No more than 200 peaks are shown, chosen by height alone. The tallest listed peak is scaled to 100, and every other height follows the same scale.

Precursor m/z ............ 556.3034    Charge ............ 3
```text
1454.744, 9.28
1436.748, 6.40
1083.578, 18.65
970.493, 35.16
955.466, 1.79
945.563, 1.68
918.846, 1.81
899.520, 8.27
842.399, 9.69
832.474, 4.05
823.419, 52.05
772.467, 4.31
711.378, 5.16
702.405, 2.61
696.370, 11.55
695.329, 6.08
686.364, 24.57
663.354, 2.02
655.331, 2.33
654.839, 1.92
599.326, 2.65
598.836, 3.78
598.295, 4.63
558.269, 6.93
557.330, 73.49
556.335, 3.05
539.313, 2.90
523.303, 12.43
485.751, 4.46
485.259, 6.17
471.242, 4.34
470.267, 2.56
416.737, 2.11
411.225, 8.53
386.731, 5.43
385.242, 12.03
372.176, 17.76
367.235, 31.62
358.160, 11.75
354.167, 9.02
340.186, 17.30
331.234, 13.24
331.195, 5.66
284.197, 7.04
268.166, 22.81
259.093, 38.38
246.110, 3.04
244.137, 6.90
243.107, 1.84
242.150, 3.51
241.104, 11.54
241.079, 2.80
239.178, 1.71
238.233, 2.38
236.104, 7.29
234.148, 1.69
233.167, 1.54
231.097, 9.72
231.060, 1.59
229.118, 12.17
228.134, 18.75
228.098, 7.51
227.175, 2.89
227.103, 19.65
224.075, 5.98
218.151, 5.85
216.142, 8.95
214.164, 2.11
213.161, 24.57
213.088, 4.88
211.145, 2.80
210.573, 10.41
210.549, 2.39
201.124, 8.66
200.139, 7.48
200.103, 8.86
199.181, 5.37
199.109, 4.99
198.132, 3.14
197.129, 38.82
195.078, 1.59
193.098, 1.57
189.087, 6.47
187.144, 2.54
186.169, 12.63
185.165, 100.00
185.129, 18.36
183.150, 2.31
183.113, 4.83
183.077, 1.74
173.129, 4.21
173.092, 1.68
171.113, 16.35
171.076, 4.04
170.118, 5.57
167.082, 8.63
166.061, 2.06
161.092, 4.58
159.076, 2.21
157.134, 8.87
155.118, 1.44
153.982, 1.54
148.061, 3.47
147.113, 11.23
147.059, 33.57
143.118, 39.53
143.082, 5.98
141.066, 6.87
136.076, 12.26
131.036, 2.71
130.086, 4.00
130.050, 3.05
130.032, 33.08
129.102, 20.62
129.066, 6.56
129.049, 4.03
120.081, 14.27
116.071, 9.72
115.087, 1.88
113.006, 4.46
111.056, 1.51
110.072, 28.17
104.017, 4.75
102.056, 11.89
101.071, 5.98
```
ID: IVEELLFHYGYRK
Conf.: very strong
Alternatives: n/a
Mods: none | Theoretical neutral mass: 1665.8879 Da | Mass error: +0.3 ppm | Bonds covered: 9 of 12 | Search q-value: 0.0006 | Residues whose order the peaks leave open: I1-V2, G10-R12
Peaks accounted for: 102.06 imm E, 110.07 imm H, 120.08 imm F, 129.10 y1-H2O, 130.09 y1-NH3, 136.08 imm Y, 147.11 y1, 185.17 a2, 186.17 a2 isotope, 213.16 b2, 214.16 b2 isotope, 354.17 int. EEL-H2O, 358.16 int. VEE, 372.18 int. EEL, 471.24 b4, 485.26 int. EELL, 485.75 y7++, 523.30 y4, 598.84 y9++, 654.84 y10-NH3++, 663.35 y10++, 686.36 y5, 823.42 y6, 970.49 y7, 1083.58 y8, 1436.75 y11-H2O, 1454.74 y11

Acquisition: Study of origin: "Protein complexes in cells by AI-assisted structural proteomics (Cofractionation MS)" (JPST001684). This one is from Bacillus subtilis subsp. subtilis str. 168. Recorded for this sample: strain: 168. Cleaved with trypsin. MS/MS acquired on Q Exactive.